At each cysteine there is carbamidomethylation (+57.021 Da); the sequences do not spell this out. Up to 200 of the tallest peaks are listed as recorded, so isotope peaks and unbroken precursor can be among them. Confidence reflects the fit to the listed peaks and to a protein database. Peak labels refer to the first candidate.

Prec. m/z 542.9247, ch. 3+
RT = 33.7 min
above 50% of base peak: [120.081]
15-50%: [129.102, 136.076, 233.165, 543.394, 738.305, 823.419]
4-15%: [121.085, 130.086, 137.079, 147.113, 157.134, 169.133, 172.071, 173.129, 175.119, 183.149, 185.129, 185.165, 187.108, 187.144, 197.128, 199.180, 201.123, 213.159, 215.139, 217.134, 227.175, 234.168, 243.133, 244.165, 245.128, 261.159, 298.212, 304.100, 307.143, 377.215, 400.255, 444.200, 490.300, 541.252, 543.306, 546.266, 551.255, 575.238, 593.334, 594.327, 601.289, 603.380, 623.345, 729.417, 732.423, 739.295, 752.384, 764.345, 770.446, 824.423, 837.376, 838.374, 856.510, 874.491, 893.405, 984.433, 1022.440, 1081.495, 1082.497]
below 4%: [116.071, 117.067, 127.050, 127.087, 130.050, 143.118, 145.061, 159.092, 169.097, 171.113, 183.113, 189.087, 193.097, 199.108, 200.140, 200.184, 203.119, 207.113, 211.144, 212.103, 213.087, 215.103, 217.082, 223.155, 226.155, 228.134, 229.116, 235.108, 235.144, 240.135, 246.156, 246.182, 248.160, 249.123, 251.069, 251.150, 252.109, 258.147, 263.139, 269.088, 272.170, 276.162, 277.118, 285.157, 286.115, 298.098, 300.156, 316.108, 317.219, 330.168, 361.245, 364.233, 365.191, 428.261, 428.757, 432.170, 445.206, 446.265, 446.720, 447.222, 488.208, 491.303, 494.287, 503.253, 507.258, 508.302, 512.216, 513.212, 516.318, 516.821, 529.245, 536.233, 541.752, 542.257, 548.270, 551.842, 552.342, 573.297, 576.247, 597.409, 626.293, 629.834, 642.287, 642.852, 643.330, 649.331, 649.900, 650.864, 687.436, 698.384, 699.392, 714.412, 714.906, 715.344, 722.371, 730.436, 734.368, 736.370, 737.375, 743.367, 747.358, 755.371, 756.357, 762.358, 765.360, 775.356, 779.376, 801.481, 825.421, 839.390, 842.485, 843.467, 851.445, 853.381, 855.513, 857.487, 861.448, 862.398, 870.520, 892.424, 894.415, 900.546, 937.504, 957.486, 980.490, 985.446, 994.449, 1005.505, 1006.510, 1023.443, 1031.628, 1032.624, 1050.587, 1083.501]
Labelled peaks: y1 +K at 147.113, y2 +C at 307.143, y3 +H at 444.200, y4 +M at 575.238, y5 +Y at 738.305, y6 +V at 837.376, y7 +F at 984.433, y8 +P at 1081.495, y8^2 at 541.252, b2 +FL at 261.159, b5 +GNN at 546.266, y1-H2O at 129.102, y1-NH3 at 130.086, b5-NH3 at 529.245, b6-NH3 at 626.293, a2 at 233.165, int. LGN at 285.157, int. GNN at 286.115, int. YMH at 432.170, int. PFVY at 507.258, int. PFVYMH at 775.356, F immonium at 120.081, Y immonium at 136.076, F immonium M+1 at 121.085, Y immonium M+1 at 137.079, a2 M+1 at 234.168, y3 M+1 at 445.206, y8^2 M+1 at 541.752, y8^2 M+2 at 542.257, y6 M+1 at 838.374, y8 M+1 at 1082.497, y8 M+2 at 1083.501
Candidate: FLGNNPFVYMHCK (near certain)
Molecular formula: C75H107N19O18S2
Share of listed intensity explained: 37%
Bonds covered: 9 of 12
Precursor neutral mass: 1625.752 Da
Order not shown by the fragments: F1-L2, G3-N5
Looks chimeric with: ERDSIYEELLTTR [z=3] - y1 at 175.119, y3 at 377.215, b4 at 488.208, y4 at 490.300, b5 at 601.289, y5 at 603.380, y6 at 732.423, b8 at 1022.440

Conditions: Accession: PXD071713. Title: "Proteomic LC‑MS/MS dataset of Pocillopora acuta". Organism: Pocillopora acuta. Pools of 10 larvae extracted with TFA and neutralised with Tris, reduced (TCEP), alkylated (chloroacetamide), trypsin-digested and C18-desalted. NanoLC on CSH C18 with a 45 min gradient, Q Exactive HF, positive ESI, Top20 DDA. Recorded for this sample: material: whole larvae (pool of 10); time: stage 4 settler. Digestion protease: trypsin. Precursors were fragmented using HCD; instrument: Q Exactive HF.